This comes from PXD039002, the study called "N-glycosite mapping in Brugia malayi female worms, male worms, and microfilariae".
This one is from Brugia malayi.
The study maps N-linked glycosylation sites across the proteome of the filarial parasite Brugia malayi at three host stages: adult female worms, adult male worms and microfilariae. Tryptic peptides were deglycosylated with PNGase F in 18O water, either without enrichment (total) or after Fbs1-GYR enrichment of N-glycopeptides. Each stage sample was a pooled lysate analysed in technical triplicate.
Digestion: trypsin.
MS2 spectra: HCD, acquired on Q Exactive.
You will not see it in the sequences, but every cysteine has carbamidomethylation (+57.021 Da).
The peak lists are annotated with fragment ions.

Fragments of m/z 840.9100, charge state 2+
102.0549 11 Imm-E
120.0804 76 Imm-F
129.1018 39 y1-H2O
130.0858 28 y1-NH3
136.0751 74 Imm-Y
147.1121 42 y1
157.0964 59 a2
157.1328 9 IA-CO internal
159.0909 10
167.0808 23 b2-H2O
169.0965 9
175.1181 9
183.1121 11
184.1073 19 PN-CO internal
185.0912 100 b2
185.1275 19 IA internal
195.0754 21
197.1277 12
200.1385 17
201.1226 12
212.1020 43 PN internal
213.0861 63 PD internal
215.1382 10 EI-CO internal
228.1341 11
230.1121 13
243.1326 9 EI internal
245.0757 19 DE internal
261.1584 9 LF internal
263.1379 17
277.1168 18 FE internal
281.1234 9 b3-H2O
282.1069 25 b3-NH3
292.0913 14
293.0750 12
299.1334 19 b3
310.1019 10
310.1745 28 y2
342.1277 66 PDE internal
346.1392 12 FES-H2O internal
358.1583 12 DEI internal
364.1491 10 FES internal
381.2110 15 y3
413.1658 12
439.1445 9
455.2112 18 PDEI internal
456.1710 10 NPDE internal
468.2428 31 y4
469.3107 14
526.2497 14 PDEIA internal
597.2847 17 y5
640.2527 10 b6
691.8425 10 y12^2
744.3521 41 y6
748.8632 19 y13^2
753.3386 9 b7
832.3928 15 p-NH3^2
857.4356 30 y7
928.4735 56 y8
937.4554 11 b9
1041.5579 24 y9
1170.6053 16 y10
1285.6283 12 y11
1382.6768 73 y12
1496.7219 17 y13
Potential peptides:
1) SPNPDEIALFESAYK [99%]
Error: +0.7 ppm
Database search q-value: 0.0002
Protein: Bm6201 (Bm6201, A0A0H5S906)
Protein positions: 153-167
Protein's organism: Brugia malayi
Stretches of unproven order: S1-P2